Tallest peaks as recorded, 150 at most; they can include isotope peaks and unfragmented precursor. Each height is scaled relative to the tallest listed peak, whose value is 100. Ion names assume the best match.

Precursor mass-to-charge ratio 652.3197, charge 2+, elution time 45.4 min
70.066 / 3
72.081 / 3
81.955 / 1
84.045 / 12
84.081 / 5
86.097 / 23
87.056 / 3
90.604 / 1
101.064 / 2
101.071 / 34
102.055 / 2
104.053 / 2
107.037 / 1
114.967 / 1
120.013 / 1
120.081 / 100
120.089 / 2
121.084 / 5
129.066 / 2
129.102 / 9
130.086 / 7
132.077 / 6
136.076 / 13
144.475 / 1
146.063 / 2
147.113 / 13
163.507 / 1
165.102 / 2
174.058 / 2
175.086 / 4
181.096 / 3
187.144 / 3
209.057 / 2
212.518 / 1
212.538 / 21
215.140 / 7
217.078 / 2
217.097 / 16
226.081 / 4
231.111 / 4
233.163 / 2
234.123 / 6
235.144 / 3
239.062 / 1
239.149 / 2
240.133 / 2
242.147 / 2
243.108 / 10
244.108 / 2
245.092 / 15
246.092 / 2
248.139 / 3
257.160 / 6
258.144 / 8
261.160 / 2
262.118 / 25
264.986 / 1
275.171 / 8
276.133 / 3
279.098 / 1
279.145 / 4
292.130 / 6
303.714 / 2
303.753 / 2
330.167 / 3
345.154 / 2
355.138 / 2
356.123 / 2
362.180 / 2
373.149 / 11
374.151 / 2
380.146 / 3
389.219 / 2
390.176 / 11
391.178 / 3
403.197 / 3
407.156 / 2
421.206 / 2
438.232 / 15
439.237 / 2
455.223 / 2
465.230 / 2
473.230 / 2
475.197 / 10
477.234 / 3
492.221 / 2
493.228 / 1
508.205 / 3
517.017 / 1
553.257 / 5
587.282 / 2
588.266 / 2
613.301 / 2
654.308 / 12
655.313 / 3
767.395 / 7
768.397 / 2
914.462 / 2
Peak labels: {"147.11": "y1", "275.17": "y2", "438.23": "y3", "553.26": "y4", "654.31": "y5", "767.40": "y6", "914.46": "y7", "262.12": "b2", "390.18": "b3", "129.10": "y1-18", "130.09": "y1-17", "257.16": "y2-18", "258.14": "y2-17", "421.21": "y3-17", "244.11": "b2-18", "245.09": "b2-17", "373.15": "b3-17", "234.12": "a2", "362.18": "a3", "187.14": "LT-28 internal", "215.14": "LT internal", "233.16": "FL-28 internal", "243.11": "NQ internal", "248.14": "QF-28 internal", "261.16": "FL internal", "276.13": "QF internal", "279.10": "DY internal", "292.13": "YQ internal", "330.17": "LTD internal", "380.15": "TDY internal", "389.22": "QFL internal", "407.16": "DYQ internal", "477.23": "FLTD internal", "493.23": "LTDY internal", "508.21": "TDYQ internal", "84.05": "immonium Q-17", "84.08": "immonium K-17", "86.10": "immonium L/I", "87.06": "immonium N", "101.07": "immonium Q", "120.08": "immonium F", "136.08": "immonium Y", "121.08": "immonium F 13C", "246.09": "b2-17 13C", "374.15": "b3-17 13C", "391.18": "b3 13C", "439.24": "y3 13C", "655.31": "y5 13C", "768.40": "y6 13C"}
Possible peptides: {"FNQFLTDYQK": 0.99}
Calculated mass: 1302.6245 Da; Bond coverage: 8 of 9; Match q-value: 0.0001

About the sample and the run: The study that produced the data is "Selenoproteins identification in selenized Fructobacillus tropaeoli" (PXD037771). The sample comes from Fructobacillus tropaeoli. Proteins were subjected to digestion with trypsin. Recorded with HCD fragmentation (instrument: Q Exactive HF).